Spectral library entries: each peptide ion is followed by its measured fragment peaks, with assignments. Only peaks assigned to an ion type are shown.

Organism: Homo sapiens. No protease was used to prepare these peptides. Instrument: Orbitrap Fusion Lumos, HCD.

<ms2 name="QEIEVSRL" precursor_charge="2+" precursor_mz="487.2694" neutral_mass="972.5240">
<productMz>132.102 230.114 240.098 241.082 258.109 288.203 353.182 354.166 358.719 371.193 375.235 412.717 421.722 472.251 474.304 478.264 482.225 483.207 581.293 585.336 603.346 716.431 827.459 845.473</productMz>
<rel_int>2 10 18 9 12 3 5 11 2 3 32 6 25 3 50 100 4 5 2 16 84 65 2 10</rel_int>
<ann>"y1" "a2" "b2-H2O" "b2-NH3" "b2" "y2" "b3-H2O" "b3-NH3" "y6(2+)" "b3" "y3" "b7-H2O(2+)" "b7(2+)" "internal EVSR" "y4" "p-H2O(2+)" "b4-H2O" "b4-NH3" "b5-H2O" "y5-H2O" "y5" "y6" "y7-H2O" "y7"</ann>
</ms2>
Estimated probability: 99%

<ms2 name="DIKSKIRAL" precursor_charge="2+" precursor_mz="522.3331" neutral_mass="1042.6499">
<productMz>201.124 216.135 229.118 242.187 339.203 344.229 357.214 359.241 399.272 399.764 408.277 421.267 426.234 444.245 455.814 456.784 464.819 472.325 513.328 513.823 572.342 600.420 669.442 685.426 687.452 798.522 815.547</productMz>
<rel_int>30 2 5 3 1 2 3 4 4 10 68 4 2 4 3 3 47 12 10 17 1 19 4 1 100 2 37</rel_int>
<ann>"a2" "internal KS" "b2" "internal IK" "b3-H2O" "y6(2+)" "b3" "y3" "y7-H2O(2+)" "y7-NH3(2+)" "y7(2+)" "b7(2+)" "b4-H2O" "b4" "y8-H2O(2+)" "b8(2+)" "y8(2+)" "y4" "p-H2O(2+)" "p-NH3(2+)" "b5" "y5" "y6-H2O" "b6" "y6" "y7-NH3" "y7"</ann>
</ms2>
Estimated probability: 99%

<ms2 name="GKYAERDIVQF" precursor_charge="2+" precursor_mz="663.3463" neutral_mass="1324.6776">
<productMz>120.081 136.076 166.086 186.124 276.134 277.118 820.393 906.473 933.482 977.508 1004.549 1032.547 1140.568</productMz>
<rel_int>80 93 36 46 49 43 41 38 75 38 43 100 92</rel_int>
<ann>"F immonium" "Y immonium" "y1" "b2" "y2-H2O" "y2-NH3" "b7" "y7" "b8" "y8" "a9" "b9" "y9"</ann>
</ms2>
Estimated probability: 99%

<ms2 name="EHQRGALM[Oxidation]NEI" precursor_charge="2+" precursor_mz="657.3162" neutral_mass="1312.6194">
<productMz>110.071 216.098 226.082 243.134 244.093 249.098 262.086 267.109 331.163 387.704 391.129 395.166 396.710 461.222 470.226 518.242 518.739 527.248 551.261 582.763 591.768 608.293 625.315 648.314 648.807 651.330 661.316 679.328 764.421 774.404 792.412 875.451 919.466 921.433 939.444 983.530 1030.498 1047.521 1053.493</productMz>
<rel_int>25 21 22 33 32 54 27 81 18 35 32 19 27 52 100 48 52 70 44 68 96 22 30 39 36 27 59 41 26 72 79 20 17 27 47 18 22 35 24</rel_int>
<ann>"H immonium" "internal NE-CO" "internal NE-H2O" "y2-H2O" "internal NE" "b2-H2O" "internal M[Oxidation]N" "b2" "b6-H2O(2+)" "b7-H2O(2+)" "internal M[Oxidation]NE" "b3" "b7(2+)" "b8-H2O(2+)" "b8(2+)" "b9-H2O(2+)" "b9-NH3(2+)" "b9(2+)" "b4" "b10-H2O(2+)" "b10(2+)" "b5" "p-CH4SO(2+)" "p-H2O(2+)" "p-NH3(2+)" "a6" "b6-H2O" "b6" "a7" "b7-H2O" "b7" "b8-CH4SO" "y8" "b8-H2O" "b8" "y9-CH4SO" "y9-NH3" "y9" "b9"</ann>
</ms2>
Estimated probability: 99%

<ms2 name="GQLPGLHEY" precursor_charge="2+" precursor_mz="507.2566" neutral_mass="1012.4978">
<productMz>110.071 136.076 158.093 169.061 182.081 186.087 251.150 267.109 282.145 293.114 299.171 308.172 358.174 380.194 405.224 414.716 437.215 448.183 534.268 561.267 618.289 697.332 715.342 810.415 828.425 829.432</productMz>
<rel_int>4 4 3 31 2 88 3 6 2 3 11 2 18 2 15 3 2 20 22 3 8 7 100 3 22 23</rel_int>
<ann>"H immonium" "Y immonium" "a2" "b2-NH3" "y1" "b2" "internal LH" "internal HE" "b3-NH3" "y2-H2O" "b3" "internal GLH" "y6(2+)" "internal LHE" "internal PGLH" "y7(2+)" "internal GLHE" "y3" "internal PGLHE" "y4" "y5" "y6-H2O" "y6" "y7-H2O" "y7" "y7 iso1"</ann>
</ms2>
Estimated probability: 99%

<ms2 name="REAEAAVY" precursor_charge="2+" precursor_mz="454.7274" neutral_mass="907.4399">
<productMz>136.076 143.118 171.113 182.081 281.149 314.656 486.231 529.273 540.242 557.268 600.310 611.281 628.305 699.379 727.373</productMz>
<rel_int>21 1 1 44 7 2 6 2 1 25 22 2 100 52 48</rel_int>
<ann>"Y immonium" "internal AV-CO" "internal AV" "y1" "y2" "b6(2+)" "b4" "a5" "b5-NH3" "b5" "a6" "b6-NH3" "b6" "a7" "b7"</ann>
</ms2>
Estimated probability: 99%